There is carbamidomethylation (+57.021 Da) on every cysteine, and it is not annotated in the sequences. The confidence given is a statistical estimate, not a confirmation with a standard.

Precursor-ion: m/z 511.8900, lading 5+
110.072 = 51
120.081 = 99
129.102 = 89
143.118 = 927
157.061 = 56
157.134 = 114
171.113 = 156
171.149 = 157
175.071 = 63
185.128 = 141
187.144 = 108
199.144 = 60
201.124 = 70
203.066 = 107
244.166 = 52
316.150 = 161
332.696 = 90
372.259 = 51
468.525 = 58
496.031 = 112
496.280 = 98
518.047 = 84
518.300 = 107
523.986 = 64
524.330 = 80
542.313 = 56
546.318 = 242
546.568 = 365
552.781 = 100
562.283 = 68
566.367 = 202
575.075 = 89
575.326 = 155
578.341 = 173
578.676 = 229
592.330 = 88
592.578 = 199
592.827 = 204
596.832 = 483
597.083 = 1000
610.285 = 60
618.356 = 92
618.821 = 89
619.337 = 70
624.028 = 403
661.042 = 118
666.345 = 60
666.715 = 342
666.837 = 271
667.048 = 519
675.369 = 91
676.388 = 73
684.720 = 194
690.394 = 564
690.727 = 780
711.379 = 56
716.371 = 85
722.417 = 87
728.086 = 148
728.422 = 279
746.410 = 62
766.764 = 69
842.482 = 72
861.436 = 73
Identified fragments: 110.072: imm(H), 143.118: a2+, 171.113: b2+, 316.150: internal ISD, 523.986: y13+++, 578.341: y14+++, 578.676: y14+++ 13C, 624.028: y15+++, 666.715: y16+++, 667.048: y16+++ 13C, 690.394: y17+++, 690.727: y17+++ 13C, 728.086: y18+++, 728.422: y18+++ 13C
Possible peptides:
  GISDLAQHYLMRANITAIRRVR at M+1 90%
Modifications: none; Formula: C110H188N38O30S; Monoisotopic mass: 2553.4074 Da; Backbone bonds with an ion: 7 of 21; Protein match: T-complex protein 1 subunit gamma (CCT3, P49368); Location: 295-316; Protein's organism: Homo sapiens; Precursor neutral mass: 2554.414 Da (M+1 peak)

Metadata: The biological source of the sample is Homo sapiens. The protease used was trypsin. Spectra were acquired by HCD fragmentation.